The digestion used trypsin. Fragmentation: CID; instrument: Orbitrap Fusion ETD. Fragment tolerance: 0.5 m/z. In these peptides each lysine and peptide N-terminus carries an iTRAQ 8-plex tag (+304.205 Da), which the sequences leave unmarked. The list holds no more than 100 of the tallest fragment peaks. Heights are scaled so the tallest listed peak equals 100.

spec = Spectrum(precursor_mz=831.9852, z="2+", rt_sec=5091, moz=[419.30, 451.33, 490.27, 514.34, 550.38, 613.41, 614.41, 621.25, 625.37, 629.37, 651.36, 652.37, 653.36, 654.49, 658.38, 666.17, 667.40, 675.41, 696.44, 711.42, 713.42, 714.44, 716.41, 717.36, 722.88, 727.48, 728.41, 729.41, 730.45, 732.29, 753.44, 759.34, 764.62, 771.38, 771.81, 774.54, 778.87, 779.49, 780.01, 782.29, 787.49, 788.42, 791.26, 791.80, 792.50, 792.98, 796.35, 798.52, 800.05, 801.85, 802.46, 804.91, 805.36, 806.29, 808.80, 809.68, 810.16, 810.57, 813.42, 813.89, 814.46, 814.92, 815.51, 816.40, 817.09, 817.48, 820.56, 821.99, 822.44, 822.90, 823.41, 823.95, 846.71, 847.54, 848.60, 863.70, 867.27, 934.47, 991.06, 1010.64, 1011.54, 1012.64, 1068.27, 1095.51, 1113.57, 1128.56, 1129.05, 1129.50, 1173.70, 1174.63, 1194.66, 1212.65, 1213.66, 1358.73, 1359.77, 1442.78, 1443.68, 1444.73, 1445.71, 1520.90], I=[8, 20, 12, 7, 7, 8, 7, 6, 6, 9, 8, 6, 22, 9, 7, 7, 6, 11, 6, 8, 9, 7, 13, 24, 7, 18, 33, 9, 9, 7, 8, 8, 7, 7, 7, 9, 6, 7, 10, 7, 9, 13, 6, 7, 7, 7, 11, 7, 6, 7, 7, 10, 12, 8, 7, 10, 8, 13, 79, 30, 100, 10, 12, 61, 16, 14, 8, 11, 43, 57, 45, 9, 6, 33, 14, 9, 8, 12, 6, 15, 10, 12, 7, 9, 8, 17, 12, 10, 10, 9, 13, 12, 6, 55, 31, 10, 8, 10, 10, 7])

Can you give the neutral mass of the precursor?
1661.956 Da [(m/z − 1.00728) × 2].

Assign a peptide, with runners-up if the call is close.
GGAYYPVTVK 99%

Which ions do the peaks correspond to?
mz,ion
451.33,y1
550.38,y2
847.54,y5
1010.64,y6
1173.70,y7
419.30,b2
490.27,b3
653.36,b4
816.40,b5
1012.64,b7
1113.57,b8
1212.65,b9
798.52,b5-H2O
1095.51,b8-H2O
1194.66,b9-H2O
625.37,a4
788.42,a5
651.36,y3 or y9(2+)
822.90,p-H2O(2+)
654.49,b4 iso1
848.60,y5 iso1
1011.54,y6 iso1
1174.63,y7 iso1
1213.66,b9 iso1

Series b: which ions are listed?
b2, b3, b4, b5, b7, b8 and b9.

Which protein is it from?
Methylcrotonoyl-CoA carboxylase beta chain, mitochondrial (MCCC2, Q9HCC0), residues 142 to 151.

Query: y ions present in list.
y1, y2, y5, y6 and y7.

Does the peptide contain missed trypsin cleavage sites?
None present.